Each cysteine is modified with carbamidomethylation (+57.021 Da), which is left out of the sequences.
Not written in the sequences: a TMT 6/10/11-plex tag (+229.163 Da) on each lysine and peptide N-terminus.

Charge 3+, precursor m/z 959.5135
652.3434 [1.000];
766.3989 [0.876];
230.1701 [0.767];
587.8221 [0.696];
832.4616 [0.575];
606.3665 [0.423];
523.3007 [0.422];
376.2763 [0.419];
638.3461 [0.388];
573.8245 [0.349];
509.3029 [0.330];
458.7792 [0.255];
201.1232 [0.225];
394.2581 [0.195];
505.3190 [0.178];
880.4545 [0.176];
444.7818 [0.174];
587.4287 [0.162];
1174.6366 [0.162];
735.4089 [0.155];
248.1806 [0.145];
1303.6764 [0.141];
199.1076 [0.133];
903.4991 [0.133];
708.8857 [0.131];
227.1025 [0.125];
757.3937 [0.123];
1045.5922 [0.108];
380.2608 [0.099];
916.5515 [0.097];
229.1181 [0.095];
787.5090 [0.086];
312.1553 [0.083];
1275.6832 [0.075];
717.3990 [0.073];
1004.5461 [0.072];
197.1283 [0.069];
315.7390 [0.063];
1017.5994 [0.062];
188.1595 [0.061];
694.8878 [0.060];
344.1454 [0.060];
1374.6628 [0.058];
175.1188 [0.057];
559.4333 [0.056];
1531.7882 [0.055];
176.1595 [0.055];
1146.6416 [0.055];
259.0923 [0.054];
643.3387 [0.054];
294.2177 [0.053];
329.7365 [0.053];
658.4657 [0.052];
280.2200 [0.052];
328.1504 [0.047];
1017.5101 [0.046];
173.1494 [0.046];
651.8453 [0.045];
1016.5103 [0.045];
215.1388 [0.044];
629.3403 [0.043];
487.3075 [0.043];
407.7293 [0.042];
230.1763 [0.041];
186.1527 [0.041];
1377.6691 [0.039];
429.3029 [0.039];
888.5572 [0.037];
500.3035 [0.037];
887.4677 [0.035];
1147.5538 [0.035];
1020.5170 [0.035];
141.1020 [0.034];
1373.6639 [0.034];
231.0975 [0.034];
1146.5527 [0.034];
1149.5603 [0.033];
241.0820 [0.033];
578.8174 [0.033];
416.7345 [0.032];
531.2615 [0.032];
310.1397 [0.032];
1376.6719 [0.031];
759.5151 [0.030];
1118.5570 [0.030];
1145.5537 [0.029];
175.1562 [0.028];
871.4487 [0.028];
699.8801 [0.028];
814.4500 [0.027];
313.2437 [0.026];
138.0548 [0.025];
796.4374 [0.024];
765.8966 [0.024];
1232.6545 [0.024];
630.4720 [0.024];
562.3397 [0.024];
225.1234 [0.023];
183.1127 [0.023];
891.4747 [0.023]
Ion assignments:
mz,ion
376.2763,y1
505.3190,y2
606.3665,y3
735.4089,y4
832.4616,y5
416.7345,y5++
903.4991,y6
1004.5461,y7
1232.6545,y9
1145.5537,y18++
587.4287,b1
294.2177,b1++
658.4657,b2
329.7365,b2++
787.5090,b3
394.2581,b3++
916.5515,b4
458.7792,b4++
1045.5922,b5
523.3007,b5++
1174.6366,b6
587.8221,b6++
1303.6764,b7
652.3434,b7++
708.8857,b8++
1531.7882,b9
766.3989,b9++
880.4545,b11++
487.3075,y2-H2O
717.3990,y4-H2O
814.4500,y5-H2O
407.7293,y5-H2O++
578.8174,b6-H2O++
643.3387,b7-H2O++
699.8801,b8-H2O++
757.3937,b9-H2O++
871.4487,b11-H2O++
559.4333,a1
630.4720,a2
759.5151,a3
888.5572,a4
1017.5994,a5
1146.6416,a6
1275.6832,a7
197.1283,internal LT-H2O
199.1076,internal PE-CO
201.1232,internal ID-CO
215.1388,internal LT
227.1025,internal PE
229.1181,internal ID
231.0975,internal ET
241.0820,internal EE-H2O
259.0923,internal EE
310.1397,internal PET-H2O
328.1504,internal PET
344.1454,internal DID
230.1701,cleaved tag
Likeliest peptide: KAEEEEEIDIDLTAPETEK (99%)
Formula: C116[13C]12H209N24[15N]3O46
Theoretical neutral mass: 2875.5159 Da
Explained intensity: 76%
Bond coverage: 18 of 18
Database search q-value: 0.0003
From protein: Purkinje cell protein 4-like 1 (Pcp4l1, A0A8I6AUS6)
Location: 34-52
Organism: Rattus norvegicus
Residues the ladder does not order: none

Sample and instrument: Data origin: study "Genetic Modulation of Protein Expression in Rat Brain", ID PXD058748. The origin of the sample is Rattus norvegicus. Sample details: material: whole brain. The digesting enzyme was trypsin. Spectra were recorded on Orbitrap Fusion using HCD fragmentation.